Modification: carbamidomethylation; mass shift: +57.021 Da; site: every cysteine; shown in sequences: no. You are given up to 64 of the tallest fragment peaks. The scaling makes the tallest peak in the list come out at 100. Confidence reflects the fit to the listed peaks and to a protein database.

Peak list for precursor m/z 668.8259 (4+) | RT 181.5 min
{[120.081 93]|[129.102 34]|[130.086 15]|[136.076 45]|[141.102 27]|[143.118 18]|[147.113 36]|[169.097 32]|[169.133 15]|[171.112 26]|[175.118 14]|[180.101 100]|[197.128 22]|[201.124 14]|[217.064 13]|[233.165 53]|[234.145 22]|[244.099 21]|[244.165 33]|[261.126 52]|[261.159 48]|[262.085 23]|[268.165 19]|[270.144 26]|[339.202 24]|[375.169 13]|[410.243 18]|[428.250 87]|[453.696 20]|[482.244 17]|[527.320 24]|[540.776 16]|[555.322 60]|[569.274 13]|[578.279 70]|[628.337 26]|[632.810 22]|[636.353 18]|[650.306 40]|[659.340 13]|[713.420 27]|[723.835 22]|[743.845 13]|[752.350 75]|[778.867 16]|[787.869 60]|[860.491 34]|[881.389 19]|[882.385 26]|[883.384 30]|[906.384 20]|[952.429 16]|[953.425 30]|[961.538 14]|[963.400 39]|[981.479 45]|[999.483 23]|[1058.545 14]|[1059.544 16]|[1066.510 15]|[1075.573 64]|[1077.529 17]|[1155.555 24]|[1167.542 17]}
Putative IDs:
1) APVAPAFGGGSSVAGFGSPGSHSHTAFSK (confidence 90%)
PTMs: none
Error: -1.3 ppm
Bonds covered: 11 of 28
Protein match: Nucleoporin NUP42 (NUP42, O15504)
Species: Homo sapiens
Measured neutral mass: 2671.274 Da
Residues whose order the peaks leave open: A1-P2, P5-S12, G17-S18, P19-F27
Peak assignments:
120.081	F immonium
752.350	y15^2+
578.279	y11^2+
787.869	y16^2+
981.479	b12-18
650.306	y13^2+
147.113	y1
129.102	y1-18
169.097	b2
141.102	a2
1155.555	y11
339.202	b4
999.483	b12
234.145	y2
723.835	y14^2+
268.165	b3
636.353	b7-18
1167.542	y25^2+
778.867	y16-18^2+
130.086	y1-17
569.274	y11-18^2+

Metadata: The sample material stems from Homo sapiens. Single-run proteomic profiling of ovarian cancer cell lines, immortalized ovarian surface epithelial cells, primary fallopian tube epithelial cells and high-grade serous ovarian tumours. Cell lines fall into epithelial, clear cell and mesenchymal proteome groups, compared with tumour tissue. The sample: material: cell line; strain: TYKNUCP. The protease used was trypsin. Note that fragmentation was by HCD.